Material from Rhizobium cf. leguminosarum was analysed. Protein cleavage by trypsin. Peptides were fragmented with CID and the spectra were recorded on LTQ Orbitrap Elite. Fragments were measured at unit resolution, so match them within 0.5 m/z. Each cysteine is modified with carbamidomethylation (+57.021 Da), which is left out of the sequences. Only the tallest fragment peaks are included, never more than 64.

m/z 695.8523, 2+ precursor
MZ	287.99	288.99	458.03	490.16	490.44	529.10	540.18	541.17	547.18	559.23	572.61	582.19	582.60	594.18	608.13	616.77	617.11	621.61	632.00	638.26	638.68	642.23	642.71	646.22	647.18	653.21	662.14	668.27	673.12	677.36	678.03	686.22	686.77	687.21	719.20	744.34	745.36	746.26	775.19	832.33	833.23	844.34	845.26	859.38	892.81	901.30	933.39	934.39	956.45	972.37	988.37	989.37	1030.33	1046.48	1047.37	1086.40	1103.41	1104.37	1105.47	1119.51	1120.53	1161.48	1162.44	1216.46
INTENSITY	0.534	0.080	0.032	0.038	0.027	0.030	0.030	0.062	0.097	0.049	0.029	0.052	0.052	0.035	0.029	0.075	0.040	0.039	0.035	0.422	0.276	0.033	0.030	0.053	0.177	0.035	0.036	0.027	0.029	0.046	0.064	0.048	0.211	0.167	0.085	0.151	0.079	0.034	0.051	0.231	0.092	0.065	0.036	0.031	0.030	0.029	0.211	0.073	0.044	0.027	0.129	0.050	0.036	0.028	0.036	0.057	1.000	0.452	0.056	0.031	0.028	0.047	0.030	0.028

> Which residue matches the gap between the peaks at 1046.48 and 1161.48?
With a residue mass of 115.03, aspartate (D) matches the gap of 115.00.

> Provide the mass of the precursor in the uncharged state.
The expression (m/z − 1.00728) × 2 evaluates to 1389.690 Da.

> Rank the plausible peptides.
{"SAADLTGEVGETLK": "probable, 90%", "DRYPDVIEDIR": "unlikely, 5%"}
The fragments do not clearly separate these candidates.

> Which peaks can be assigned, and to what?
- 490.16: y4
- 547.18: y5
- 646.22: y6
- 832.33: y8
- 933.39: y9
- 1046.48: y10
- 1161.48: y11
- 616.77: y12++
- 559.23: b6
- 844.34: b9
- 901.30: b10
- 1030.33: b11
- 541.17: b6-H2O
- 1103.41: a12
- 686.77: precursor-H2O++
- 833.23: y8 13C
- 845.26: b9 13C
- 934.39: y9 13C
- 1162.44: y11 13C

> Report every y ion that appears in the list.
y4, y5, y6, y8, y9, y10, y11 and y12.

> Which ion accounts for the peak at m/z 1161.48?
The ion y11 gives the peak at m/z 1161.48; it corresponds to the last 11 residues (DLTGEVGETLK), charge 1+.

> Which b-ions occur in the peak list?
b6, b9, b10 and b11.

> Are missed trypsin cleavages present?
None.